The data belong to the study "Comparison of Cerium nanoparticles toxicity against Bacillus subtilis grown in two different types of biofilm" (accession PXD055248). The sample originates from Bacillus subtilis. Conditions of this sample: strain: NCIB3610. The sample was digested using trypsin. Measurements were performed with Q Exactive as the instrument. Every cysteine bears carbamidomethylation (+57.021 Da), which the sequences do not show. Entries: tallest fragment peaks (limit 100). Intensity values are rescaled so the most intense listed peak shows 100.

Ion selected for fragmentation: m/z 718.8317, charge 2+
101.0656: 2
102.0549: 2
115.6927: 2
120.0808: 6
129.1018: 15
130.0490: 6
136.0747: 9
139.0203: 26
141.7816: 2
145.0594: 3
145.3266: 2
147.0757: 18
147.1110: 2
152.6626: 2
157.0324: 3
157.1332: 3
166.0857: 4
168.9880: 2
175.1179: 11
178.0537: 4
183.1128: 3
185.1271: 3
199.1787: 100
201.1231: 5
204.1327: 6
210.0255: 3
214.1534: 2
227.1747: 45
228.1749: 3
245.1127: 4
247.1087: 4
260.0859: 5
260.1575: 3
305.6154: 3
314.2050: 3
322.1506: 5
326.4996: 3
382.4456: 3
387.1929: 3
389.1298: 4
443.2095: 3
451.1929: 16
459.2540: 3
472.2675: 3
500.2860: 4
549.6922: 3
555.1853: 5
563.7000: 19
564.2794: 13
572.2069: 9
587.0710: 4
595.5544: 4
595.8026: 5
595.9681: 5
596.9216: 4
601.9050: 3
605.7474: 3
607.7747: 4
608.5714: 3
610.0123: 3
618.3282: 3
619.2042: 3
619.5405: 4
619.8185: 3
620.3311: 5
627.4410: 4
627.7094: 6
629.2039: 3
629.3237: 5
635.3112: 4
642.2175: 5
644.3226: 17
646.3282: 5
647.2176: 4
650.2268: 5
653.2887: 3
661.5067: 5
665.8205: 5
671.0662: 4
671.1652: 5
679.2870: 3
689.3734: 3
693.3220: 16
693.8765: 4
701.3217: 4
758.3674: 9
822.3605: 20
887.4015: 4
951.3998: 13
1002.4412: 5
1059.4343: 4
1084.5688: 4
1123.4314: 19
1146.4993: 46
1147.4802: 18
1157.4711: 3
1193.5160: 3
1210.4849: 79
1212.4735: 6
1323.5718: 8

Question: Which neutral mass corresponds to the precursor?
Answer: (m/z − 1.00728) × 2 = 1435.649 Da.

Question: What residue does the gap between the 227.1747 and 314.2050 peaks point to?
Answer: A residue mass of 87.0320, that of serine (S), matches the observed gap of 87.0303.

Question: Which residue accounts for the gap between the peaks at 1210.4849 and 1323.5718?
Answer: Subtraction gives 113.0869, which matches the residue mass of leucine or isoleucine (L/I) (113.0841).

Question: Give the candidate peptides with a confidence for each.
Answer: ILSGDEEEIEM(ox)R (confidence 0.99)

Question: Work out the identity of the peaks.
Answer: y1 175.1179; y2 322.1506; y3 451.1929; y4 564.2794; y5 693.3220; y6 822.3605; y7 951.3998; y10 1210.4849; y10^2 605.7474; y11 1323.5718; b2 227.1747; b3 314.2050; y5-CH4SO 629.3237; y6-CH4SO 758.3674; y7-CH4SO 887.4015; y11-H2O^2 653.2887; a2 199.1787; internal SG 145.0594; internal LS-H2O 183.1128; internal LS 201.1231; internal SGD 260.0859; internal SGDE 389.1298; imm. E 102.0549

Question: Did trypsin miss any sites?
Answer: There are none.

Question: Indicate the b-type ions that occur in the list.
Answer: b2 and b3.

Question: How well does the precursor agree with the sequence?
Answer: A theoretical m/z of 718.8323 puts the error at -0.9 ppm.

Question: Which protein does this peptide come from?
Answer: DNA-directed RNA polymerase subunit beta (rpoB, P37870), residues 1144 to 1155.